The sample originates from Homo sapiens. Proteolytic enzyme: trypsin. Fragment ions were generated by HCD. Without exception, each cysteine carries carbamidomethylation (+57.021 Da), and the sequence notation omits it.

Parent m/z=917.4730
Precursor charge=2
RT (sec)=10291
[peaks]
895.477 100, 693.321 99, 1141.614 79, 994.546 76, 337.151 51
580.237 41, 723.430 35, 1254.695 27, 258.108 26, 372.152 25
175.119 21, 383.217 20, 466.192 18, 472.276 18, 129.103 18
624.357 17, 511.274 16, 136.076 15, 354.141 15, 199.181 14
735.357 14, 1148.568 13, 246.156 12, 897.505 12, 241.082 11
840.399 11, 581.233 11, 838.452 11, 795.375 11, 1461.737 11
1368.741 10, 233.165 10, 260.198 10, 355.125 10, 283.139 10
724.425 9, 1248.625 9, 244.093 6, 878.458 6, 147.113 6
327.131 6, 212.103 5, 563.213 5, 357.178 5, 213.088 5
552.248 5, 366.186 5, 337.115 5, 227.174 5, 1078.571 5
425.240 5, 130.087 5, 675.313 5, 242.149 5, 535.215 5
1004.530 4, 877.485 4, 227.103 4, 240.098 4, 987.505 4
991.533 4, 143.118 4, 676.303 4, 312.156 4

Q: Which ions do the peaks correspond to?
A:
* 175.12 = y1 +R
* 246.16 = y2 +A
* 383.22 = y3 +H
* 511.27 = y4 +Q
* 624.36 = y5 +L
* 723.43 = y6 +V
* 838.45 = y7 +D
* 895.48 = y8 +G
* 994.55 = y9 +V
* 1141.61 = y10 +F
* 1254.70 = y11 +L
* 1368.74 = y12 +N
* 337.15 = b3 +[-17.0265]-QPQ
* 466.19 = b4 +E
* 580.24 = b5 +N
* 693.32 = b6 +L
* 366.19 = y3-NH3
* 878.46 = y8-NH3
* 563.21 = b5-NH3
* 675.31 = b6-H2O
* 240.10 = int QE-H2O
* 242.15 = int LQ
* 244.09 = int EN
* 258.11 = int QE
* 354.14 = int QEN-H2O
* 357.18 = int ENL
* 372.15 = int QEN

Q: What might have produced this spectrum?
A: [-17.0265]-QPQENLFVGDVLQHAR 99%

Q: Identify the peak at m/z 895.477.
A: The signal at m/z 895.477 corresponds to y8, namely the last 8 residues (GDVLQHAR), charge 1+.

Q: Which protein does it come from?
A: UDP-GlcNAc:betaGal beta-1,3-N-acetylglucosaminyltransferase 7 (B3GNT7, Q8NFL0), residues 258 to 273.

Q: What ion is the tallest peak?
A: What appears at m/z 895.477 is y8, namely the last 8 residues (GDVLQHAR), charge 1+.